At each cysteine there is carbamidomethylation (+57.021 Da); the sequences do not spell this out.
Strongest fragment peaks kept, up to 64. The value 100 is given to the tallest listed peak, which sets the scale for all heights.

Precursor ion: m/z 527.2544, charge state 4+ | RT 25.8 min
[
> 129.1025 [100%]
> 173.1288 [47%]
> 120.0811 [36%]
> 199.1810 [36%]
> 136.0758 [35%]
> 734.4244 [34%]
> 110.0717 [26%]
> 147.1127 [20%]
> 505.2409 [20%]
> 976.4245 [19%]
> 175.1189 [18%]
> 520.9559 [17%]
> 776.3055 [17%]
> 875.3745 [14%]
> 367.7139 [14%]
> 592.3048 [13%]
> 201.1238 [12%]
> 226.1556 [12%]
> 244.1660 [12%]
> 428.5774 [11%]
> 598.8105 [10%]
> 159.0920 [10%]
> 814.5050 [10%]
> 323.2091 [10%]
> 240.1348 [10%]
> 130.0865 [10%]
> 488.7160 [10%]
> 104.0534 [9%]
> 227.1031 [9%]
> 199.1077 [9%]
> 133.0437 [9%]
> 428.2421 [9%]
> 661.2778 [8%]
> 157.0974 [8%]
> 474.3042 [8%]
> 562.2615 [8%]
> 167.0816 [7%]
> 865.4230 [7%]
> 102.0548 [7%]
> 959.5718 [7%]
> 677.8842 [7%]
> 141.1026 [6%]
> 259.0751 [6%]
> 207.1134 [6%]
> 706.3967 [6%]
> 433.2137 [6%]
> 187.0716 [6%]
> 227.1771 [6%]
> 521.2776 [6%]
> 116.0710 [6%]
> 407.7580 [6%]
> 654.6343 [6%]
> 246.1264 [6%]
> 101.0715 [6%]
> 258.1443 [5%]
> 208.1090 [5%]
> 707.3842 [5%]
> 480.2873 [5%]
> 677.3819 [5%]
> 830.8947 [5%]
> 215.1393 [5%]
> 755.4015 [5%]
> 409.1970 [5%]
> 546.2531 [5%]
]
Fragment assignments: y1 +K 147.1127, y3 +MM 409.1970, y4 +H 546.2531, y5 +D 661.2778, y6 +D 776.3055, y7 +V 875.3745, y8 +T 976.4245, y8++ 488.7160, b2 +II 227.1771, y1-H2O 129.1025, y1-NH3 130.0865, a2 199.1810, int. GVT-H2O 240.1348, int. GVT 258.1443, imm E 102.0548, imm M 104.0534, imm H 110.0717
Ranked matches:
- IIEKDVM[Oxidation]EGVTVDDHMMK 90%
Chemical formula: C88H148N22O31S3; Calculated mass: 2104.9843 Da; Precursor mass error: +2.0 ppm; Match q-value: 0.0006; From protein: DBIRD complex subunit ZNF326 (ZNF326, Q5BKZ1); Neutral mass: 2104.988 Da; Order not fixed by the main ion series: E3-V10

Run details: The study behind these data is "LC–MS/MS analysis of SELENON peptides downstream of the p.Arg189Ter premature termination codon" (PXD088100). Sample organism: Homo sapiens. Sample details: strain: HEK293; material: cultured cells; genotype: expressing SELENON R189* nonsense variant (FLAG-tagged); treatment: sodium selenite; dose: 1 µM; extract: whole-cell lysate, gel-separated. Digestion was done with trypsin. Instrument: Q Exactive; fragmentation: HCD.